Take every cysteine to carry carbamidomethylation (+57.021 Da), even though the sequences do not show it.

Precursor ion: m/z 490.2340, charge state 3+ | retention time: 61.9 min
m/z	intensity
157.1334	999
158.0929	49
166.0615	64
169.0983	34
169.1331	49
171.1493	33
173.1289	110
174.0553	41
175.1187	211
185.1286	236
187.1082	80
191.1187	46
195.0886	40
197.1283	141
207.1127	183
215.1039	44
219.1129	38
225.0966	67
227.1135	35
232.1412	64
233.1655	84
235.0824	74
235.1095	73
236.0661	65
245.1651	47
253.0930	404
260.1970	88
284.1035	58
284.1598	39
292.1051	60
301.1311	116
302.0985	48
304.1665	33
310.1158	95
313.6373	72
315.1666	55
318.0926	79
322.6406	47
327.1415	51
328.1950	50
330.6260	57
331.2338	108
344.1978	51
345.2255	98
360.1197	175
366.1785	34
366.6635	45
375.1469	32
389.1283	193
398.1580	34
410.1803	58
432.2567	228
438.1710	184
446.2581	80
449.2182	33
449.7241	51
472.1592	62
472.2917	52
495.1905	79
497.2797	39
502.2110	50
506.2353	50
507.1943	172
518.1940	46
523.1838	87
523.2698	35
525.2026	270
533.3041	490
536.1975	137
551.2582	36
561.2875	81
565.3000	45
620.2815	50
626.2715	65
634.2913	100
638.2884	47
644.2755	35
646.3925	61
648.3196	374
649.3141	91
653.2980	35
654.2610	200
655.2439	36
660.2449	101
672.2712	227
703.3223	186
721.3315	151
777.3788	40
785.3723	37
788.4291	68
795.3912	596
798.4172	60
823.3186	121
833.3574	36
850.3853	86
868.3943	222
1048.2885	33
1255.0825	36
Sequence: YHPM[+15.9949]DYITSLGR
Reliability: 98%
PTMs: oxidation on M4; Formula: C65H97N17O20S; Error: -1.0 ppm; Explained intensity: 16%; Bonds covered: 8 of 11; Protein: Fumarate hydratase class I (fumA, Q1LL24); Location: 37-48; Protein's organism: Cupriavidus metallidurans; Termini: one end was not made by the enzyme; Residues the ladder does not order: Y1-H2, P3-D5
Peak assignments:
- y1-NH3, 158.0929
- y1, 175.1187
- y2, 232.1412
- b2, 301.1311
- y3-NH3, 328.1950
- b5^2, 330.6260
- y3, 345.2255
- y4, 432.2567
- y5, 533.3041
- y6, 646.3925
- b5, 660.2449
- b6, 823.3186

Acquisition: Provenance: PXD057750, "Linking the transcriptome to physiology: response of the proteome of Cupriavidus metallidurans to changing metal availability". Sample from Cupriavidus metallidurans CH34. Sample conditions: medium: Tris-buffered mineral salt medium with sodium gluconate. The proteins were cleaved with trypsin. MS/MS on Orbitrap Exploris 480, fragmentation by HCD.